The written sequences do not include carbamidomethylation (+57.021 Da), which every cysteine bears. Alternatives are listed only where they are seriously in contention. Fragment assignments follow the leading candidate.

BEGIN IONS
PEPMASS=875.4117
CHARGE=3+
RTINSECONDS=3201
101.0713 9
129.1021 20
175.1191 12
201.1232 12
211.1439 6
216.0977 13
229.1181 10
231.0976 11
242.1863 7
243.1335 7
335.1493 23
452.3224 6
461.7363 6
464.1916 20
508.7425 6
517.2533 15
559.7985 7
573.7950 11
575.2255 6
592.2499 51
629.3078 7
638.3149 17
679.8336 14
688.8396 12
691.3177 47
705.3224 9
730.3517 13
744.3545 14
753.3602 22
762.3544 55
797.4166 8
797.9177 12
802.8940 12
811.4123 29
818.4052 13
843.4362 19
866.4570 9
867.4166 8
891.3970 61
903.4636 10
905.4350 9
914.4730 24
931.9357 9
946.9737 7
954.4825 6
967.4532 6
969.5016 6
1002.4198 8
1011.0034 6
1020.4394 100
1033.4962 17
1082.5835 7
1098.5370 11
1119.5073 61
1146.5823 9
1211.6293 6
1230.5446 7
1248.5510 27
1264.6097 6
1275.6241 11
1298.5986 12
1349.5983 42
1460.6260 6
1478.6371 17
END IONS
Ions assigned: 175.12 [y1 +R], 335.15 [y2 +C], 464.19 [y3 +E], 592.25 [y4 +Q], 691.32 [y5 +V], 762.35 [y6 +A], 891.40 [y7 +E], 1020.44 [y8 +E], 1119.51 [y9 +V], 1248.55 [y10 +E], 1349.60 [y11 +T], 1478.64 [y12 +Q[Deamidated]], 129.10 [b2^2+ +KK], 705.32 [b6], 818.41 [b7 +L], 905.44 [b8 +S], 1033.50 [b9 +Q], 517.25 [b9^2+], 1146.58 [b10 +L], 573.80 [b10^2+], 1275.62 [b11 +Q[Deamidated]], 638.31 [b11^2+], 688.84 [b12^2+ +T], 753.36 [b13^2+ +E], 802.89 [b14^2+ +V], 867.42 [b15^2+ +E], 931.94 [b16^2+ +E], 967.45 [b17^2+ +A], 575.23 [y4-NH3], 1230.54 [y10-H2O], 1460.63 [y12-H2O], 969.50 [b9-CH4SO], 508.74 [b9-NH3^2+], 1082.58 [b10-CH4SO], 1211.63 [b11-CH4SO], 629.31 [b11-H2O^2+], 679.83 [b12-H2O^2+], 201.12 [LS internal], 216.10 [SQ internal], 229.12 [DL internal], 231.10 [Q[Deamidated]T internal], 243.13 [LQ[Deamidated] internal], 101.07 [Q immonium]
What it could be: {"KKM[Oxidation]DADLSQLQ[Deamidated]TEVEEAVQECR": "99%"}
Modified residues: oxidation on M3 and deamidation on Q11; Elemental formula: C106H178N30O43S2; Error: +1.0 ppm; Bonds covered: 17 of 21; Protein: Myosin-7 (MYH7, P12883); Protein positions: 1728-1749; Organism: Homo sapiens

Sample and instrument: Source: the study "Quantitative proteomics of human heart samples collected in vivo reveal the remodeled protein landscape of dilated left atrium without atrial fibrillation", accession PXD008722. The material is from Homo sapiens. The sample: material: right atrium biopsy; clinical group: mitral valve regurgitation; fraction: 8. Cleaved with trypsin. Spectra from Q Exactive, fragmentation method HCD.